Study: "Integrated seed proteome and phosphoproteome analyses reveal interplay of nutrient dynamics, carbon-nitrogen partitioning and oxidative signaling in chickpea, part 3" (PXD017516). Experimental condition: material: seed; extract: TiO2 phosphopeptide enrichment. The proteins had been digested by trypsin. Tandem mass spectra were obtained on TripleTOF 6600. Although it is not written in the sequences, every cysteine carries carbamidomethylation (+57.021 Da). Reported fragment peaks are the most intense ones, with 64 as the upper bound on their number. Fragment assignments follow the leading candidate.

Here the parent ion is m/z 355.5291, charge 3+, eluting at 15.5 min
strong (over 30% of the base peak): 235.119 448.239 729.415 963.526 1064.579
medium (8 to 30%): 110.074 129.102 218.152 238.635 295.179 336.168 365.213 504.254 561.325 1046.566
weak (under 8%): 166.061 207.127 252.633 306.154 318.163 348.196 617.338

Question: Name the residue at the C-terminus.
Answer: Lysine (K).

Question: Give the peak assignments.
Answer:
218.152,y2+ +AK
448.239,y4+ +TE
561.325,y5+ +L
729.415,y7+ +PA
365.213,y7++
963.526,y9+ +PH
336.168,b3+ +TPH
504.254,b5+ +PA
252.633,b5++
617.338,b6+ +L
129.102,y1-H2O+
1064.579,precursor+
235.119,PH internal
110.074,imm H

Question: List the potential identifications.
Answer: TPHPALTEAK
Reliability: 99%
Runners-up: none found

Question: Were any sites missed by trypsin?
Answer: The peptide contains none.